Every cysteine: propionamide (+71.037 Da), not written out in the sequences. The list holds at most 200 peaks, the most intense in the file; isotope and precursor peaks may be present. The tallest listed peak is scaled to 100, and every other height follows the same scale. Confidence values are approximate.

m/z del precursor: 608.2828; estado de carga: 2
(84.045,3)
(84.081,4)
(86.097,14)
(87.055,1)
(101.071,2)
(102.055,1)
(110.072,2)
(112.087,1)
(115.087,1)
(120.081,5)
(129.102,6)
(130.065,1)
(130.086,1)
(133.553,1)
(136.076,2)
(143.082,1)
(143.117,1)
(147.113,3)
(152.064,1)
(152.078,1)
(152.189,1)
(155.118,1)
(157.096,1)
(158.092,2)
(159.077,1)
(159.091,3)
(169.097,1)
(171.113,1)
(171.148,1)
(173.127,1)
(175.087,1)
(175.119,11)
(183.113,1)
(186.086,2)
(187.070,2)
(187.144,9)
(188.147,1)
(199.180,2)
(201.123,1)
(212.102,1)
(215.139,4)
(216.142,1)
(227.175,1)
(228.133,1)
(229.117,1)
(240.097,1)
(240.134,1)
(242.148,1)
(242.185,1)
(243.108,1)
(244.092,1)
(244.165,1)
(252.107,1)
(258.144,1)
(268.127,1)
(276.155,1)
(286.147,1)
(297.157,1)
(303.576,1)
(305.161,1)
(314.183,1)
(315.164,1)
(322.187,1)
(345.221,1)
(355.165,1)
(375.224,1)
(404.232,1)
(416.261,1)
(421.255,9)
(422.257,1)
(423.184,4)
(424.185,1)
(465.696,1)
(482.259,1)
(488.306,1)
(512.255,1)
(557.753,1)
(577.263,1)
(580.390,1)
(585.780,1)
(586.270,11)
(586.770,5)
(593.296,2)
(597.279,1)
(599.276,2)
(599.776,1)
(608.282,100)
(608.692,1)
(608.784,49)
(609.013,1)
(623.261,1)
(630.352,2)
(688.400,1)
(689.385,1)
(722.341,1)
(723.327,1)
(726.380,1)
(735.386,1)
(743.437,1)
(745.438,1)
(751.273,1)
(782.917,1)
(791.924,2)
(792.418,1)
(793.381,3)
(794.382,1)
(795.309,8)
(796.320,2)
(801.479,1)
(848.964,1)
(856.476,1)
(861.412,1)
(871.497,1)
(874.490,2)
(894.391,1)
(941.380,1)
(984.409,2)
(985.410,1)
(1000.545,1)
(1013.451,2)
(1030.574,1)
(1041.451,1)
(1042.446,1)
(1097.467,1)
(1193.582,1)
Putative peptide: TLADAEGDVFR + a sodium ion in place of a proton (+21.982 Da) (site open) (prob. 0.90)
Source protein: Methylmalonate-semialdehyde/malonate-semialdehyde dehydrogenase [acylating], mitochondrial (ALDH6A1, Q07536)
Residues: 132-142
Species: Bos taurus
Observed mass: 1214.551 Da
Fragment ions: [(84.045, "imm. E-18"), (86.097, "imm. L/I"), (102.055, "imm. E"), (112.087, "imm. R-17"), (120.081, "imm. F"), (158.092, "y1-17"), (159.077, "int(EG-28)"), (175.119, "y1"), (187.070, "int(EG)"), (187.144, "a2"), (188.147, "a2 isotope"), (215.139, "b2"), (216.142, "b2 isotope"), (297.157, "y5^2"), (305.161, "y2-17"), (322.187, "y2"), (404.232, "y3-17"), (421.255, "y3"), (422.257, "y3 isotope"), (423.184, "b4"), (424.185, "b4 isotope"), (465.696, "y8^2"), (557.753, "y10^2"), (593.296, "y5"), (599.276, "precursor-18^2"), (599.776, "precursor-18^2 isotope"), (608.282, "precursor^2"), (608.784, "precursor^2 isotope"), (623.261, "b6"), (722.341, "y6"), (793.381, "y7"), (794.382, "y7 isotope"), (795.309, "b8"), (894.391, "b9"), (984.409, "y9-17"), (985.410, "y9-17 isotope"), (1013.451, "a10"), (1041.451, "b10"), (1042.446, "b10 isotope"), (1097.467, "y10-17")]

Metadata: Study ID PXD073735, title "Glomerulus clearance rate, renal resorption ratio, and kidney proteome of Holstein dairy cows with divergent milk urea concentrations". The material is from Bos taurus. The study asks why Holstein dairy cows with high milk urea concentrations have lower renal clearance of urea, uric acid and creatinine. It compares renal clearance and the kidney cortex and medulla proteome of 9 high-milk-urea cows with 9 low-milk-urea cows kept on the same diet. Sample conditions: strain: German Holstein; material: kidney cortex and medulla; medium: total mixed ration, 15% crude protein. The protease used was trypsin. What were the spectra measured on? Q Exactive HF.